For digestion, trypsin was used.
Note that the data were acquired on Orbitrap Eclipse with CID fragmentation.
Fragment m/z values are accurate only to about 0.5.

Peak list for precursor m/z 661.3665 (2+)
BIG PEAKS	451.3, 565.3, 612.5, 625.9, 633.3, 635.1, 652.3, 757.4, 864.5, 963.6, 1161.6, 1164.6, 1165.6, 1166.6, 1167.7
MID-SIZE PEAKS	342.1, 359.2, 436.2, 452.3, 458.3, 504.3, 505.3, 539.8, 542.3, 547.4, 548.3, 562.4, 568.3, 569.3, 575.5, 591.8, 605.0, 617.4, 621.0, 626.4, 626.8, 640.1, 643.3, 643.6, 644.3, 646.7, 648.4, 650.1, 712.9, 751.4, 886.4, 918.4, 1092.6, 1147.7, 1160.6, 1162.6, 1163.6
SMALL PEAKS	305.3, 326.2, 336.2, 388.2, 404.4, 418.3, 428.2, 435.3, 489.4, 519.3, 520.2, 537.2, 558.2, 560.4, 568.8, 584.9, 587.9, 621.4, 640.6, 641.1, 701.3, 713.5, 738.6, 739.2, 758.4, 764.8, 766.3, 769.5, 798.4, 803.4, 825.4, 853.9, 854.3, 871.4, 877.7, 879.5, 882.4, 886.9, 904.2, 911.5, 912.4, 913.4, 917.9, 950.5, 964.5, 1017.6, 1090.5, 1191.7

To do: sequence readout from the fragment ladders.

For the precursor at m/z 661.3665 in charge state 2+, the neutral mass is 1320.718 Da.

y series, read from the C-terminus, starting from water plus a proton (19.018):
y ion 359.2: +340.2 = a gap, not read here
y ion 458.3: +99.1 = V
y ion 757.4: +299.1 = maybe L/I + W; order not shown
y ion 886.4: +129.0 = E
Last y -> MH+ (whole peptide): 435.3 = M with the terminal +304.21

b fragments, read from the N-terminus, starting with one proton (1.007):
b1 436.2: +435.2 = M with the terminal +304.21
b2 565.3: +129.1 = E
b3 751.4: +186.1 = W
b4 864.5: +113.1 = L/I
b5 963.6: +99.1 = V
b7 1147.7: +184.1 = maybe A + L/I, or P + S; order not shown
Subtract the last b ion from the whole peptide (MH+, less water): 156.0 = R

Together the steps give (tmtpro)-MEWLV[gap 184.1]R, with each open stretch written as its mass. Any L could be I.

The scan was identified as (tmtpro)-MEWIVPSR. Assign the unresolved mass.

184.1 Da is PS, whose residues add up to 184.085.
The peptide's calculated mass is 1320.718 Da.

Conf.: 99%
Matched peaks: 342.1 y(3)-NH3, 359.2 y(3), 436.2 b(1), 458.3 y(4), 537.2 a(2), 547.4 b(2)-H2O, 565.3 b(2), 652.3 precursor-H2O^2, 751.4 b(3), 757.4 y(6), 758.4 y(6) isotope, 864.5 b(4), 886.4 y(7), 963.6 b(5), 964.5 b(5) isotope, 1147.7 b(7)